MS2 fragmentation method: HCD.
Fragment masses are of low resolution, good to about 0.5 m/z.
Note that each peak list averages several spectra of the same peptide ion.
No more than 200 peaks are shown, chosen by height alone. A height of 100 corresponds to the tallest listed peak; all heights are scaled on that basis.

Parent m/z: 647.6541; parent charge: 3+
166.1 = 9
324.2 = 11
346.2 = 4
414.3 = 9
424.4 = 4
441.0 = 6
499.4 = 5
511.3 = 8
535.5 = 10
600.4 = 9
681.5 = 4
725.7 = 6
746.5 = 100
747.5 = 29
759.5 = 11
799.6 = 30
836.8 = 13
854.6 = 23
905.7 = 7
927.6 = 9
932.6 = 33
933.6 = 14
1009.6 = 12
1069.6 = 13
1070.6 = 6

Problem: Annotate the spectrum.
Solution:
- y7, 746.5
- y8 +W, 932.6
- y9 +H, 1069.6
- y9 2+, 535.5
- y14 2+, 836.8
- y15 2+ +H, 905.7
- b4, 511.3
- b6 +FT, 759.5
- b8 +LH, 1009.6
- b11-H2O 2+, 681.5
- b7-H2O or b14 2+, 854.6
- y7 13C, 747.5
- y8 13C, 933.6
- y9 13C, 1070.6

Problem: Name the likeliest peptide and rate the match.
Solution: MHELFTLHWPSAWASK [99%]

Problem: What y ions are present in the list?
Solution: y7, y8, y9, y14 and y15.

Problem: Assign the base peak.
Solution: The ion y7 accounts for m/z 746.5: the last 7 residues (PSAWASK), charge 1+.

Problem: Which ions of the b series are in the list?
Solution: b4, b6 and b8.